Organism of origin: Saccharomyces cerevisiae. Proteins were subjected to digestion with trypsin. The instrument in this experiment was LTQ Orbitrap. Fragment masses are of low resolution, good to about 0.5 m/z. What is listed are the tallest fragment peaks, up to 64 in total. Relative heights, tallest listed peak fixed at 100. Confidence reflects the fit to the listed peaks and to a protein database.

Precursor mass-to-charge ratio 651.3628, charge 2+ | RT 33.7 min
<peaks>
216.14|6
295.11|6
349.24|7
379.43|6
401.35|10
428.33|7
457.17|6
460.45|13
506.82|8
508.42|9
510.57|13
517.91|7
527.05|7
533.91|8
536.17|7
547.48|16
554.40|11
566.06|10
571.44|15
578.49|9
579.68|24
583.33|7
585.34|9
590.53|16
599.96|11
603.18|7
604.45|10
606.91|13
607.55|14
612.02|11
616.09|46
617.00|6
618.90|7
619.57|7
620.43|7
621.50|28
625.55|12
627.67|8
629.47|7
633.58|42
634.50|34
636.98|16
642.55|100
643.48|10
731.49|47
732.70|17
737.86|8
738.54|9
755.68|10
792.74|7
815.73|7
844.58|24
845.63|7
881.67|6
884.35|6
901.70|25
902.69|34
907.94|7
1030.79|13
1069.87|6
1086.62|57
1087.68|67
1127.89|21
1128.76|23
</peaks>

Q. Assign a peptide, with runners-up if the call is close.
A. SKGQGLALSLGDR
Confidence in the match: confident, 99%

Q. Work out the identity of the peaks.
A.
- 216.14: b2
- 401.35: b4
- 460.45: y4
- 547.48: y5
- 554.40: b6-NH3
- 571.44: b6
- 625.55: b7-NH3
- 731.49: y7
- 738.54: b8-NH3
- 755.68: b8
- 844.58: y8
- 845.63: y8 iso1
- 901.70: y9
- 1069.87: y11-NH3
- 1086.62: y11
- 1127.89: b12

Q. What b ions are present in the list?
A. b2, b4, b6, b8 and b12.

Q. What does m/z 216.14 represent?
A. m/z 216.14, ion b2, the first 2 residues (SK), charge 1+.

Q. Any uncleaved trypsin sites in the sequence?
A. The number of missed sites is 1: after K2.

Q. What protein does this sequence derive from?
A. Coatomer subunit beta (SEC26, P41810), residues 945 to 957.